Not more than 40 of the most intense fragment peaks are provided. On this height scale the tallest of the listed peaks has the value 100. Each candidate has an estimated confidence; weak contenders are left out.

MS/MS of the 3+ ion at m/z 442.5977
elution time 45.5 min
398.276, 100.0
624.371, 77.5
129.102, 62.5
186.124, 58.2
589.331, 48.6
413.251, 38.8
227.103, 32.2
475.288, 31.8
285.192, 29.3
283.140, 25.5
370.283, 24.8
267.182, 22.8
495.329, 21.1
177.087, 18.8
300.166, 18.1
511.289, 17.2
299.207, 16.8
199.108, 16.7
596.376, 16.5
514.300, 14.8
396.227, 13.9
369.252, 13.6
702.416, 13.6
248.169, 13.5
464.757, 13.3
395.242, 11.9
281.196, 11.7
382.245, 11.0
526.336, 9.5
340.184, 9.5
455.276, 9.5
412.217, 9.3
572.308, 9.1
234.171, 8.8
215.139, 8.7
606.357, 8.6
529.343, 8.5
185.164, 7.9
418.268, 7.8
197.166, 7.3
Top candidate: GKVIPELNGKLTG (prob. 50%); alternatively GKVLPELNGKLTG (prob. 50%)
The sequence fits with Ile and with Leu.
Neutral mass: 1324.771 Da
Peaks accounted for, taking the likeliest candidate: y2 at 177.087, b2 at 186.124, int(PE-CO) at 199.108, int(LT) at 215.139, int(PE) at 227.103, b5++ at 248.169, b3-H2O at 267.182, b3 at 285.192, int(GKL) at 299.207, int(NGK) at 300.166, int(IPE) at 340.184, a4 at 370.283, b4 at 398.276, int(LNGK) at 413.251, y4 at 418.268, y9++ at 464.757, y5 at 475.288, b5 at 495.329, y6-NH3 at 572.308, y6 at 589.331, a6 at 596.376, b6-H2O at 606.357, b6 at 624.371, y7 at 702.416

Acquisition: Species in the dataset: Escherichia coli and Homo sapiens. Sample conditions: strain: A549; material: cells. Enzyme field: none; sample not digested. Recorded with HCD fragmentation (instrument: Orbitrap Exploris 480).